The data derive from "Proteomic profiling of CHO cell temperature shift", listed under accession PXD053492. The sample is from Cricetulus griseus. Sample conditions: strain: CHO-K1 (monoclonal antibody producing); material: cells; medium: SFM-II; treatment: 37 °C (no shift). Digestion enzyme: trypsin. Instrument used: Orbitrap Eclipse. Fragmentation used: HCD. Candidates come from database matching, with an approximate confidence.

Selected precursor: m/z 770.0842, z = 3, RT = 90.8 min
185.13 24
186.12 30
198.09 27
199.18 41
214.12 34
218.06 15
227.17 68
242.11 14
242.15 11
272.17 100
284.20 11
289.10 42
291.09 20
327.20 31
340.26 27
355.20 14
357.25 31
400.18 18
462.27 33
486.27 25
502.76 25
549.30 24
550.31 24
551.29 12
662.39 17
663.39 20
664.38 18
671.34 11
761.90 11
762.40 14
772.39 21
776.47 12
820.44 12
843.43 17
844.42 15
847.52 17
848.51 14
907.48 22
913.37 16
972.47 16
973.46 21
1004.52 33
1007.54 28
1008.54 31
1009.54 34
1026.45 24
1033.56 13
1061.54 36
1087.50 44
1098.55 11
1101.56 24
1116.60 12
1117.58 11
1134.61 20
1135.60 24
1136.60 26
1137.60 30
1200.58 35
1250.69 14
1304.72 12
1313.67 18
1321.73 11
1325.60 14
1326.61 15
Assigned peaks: y8 = 820.44 | y9 +S = 907.48 | y10 +P = 1004.52 | y10++ = 502.76 | y11 +G = 1061.54 | b2 +LA = 185.13 | b3 +V = 284.20 | b9 = 1033.56 | b10 +T = 1134.61 | b12 +LG = 1304.72 | b10-H2O = 1116.60 | b10-NH3 = 1117.58
Peptide: LAVLQEHLETLGPSSDLASTVK
Match probability: 90%
Calculated mass: 2307.2322 Da; Error: -0.6 ppm; Matched intensity: 15%; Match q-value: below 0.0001